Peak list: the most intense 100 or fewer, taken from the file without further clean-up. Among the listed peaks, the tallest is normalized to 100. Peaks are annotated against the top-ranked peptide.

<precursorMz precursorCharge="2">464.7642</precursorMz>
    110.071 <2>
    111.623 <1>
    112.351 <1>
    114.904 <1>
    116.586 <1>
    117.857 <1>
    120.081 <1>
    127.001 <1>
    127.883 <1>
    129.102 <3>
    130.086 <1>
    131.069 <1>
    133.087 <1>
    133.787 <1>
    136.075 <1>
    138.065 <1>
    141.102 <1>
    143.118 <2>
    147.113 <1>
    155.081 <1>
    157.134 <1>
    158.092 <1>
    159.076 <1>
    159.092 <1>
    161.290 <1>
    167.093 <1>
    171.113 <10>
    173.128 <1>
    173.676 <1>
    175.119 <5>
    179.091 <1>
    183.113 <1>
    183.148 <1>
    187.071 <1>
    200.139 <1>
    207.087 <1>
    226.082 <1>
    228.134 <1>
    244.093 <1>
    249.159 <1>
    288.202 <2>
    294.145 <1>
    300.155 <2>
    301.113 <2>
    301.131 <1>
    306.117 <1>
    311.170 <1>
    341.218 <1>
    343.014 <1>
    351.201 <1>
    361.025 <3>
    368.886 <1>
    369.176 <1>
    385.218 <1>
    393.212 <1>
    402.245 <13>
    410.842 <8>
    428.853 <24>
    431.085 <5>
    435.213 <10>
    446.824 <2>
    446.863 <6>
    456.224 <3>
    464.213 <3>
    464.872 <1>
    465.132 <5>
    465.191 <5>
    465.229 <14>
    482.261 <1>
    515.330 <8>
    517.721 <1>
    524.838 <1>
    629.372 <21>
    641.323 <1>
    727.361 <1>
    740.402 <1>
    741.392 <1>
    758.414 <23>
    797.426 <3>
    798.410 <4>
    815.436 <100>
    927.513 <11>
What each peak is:
815.436: y7
758.414: y6
629.372: y5
402.245: y3
171.113: b2
515.330: y4
175.119: y1
798.410: y7-NH3
797.426: y7-H2O
288.202: y2
301.113: internal GEN
300.155: b3
143.118: a2
187.071: internal GE
200.139: internal NI-CO
385.218: y3-NH3
641.323: b6
740.402: y6-H2O
741.392: y6-NH3
244.093: internal EN
228.134: internal NI
159.076: internal GE-CO
226.082: internal EN-H2O
341.218: internal INI
158.092: y1-NH3
ID: IGENINIR
Estimated confidence: 0.99
PTMs: none; Elemental formula: C39H69N13O13; Explained intensity: 62%; Precursor neutral mass: 927.514 Da

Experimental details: The enzyme used for digestion was trypsin. The data come from Orbitrap Fusion Lumos. The peak lists were processed by MaxQuant, which moves fragments of known charge to their 1+ m/z.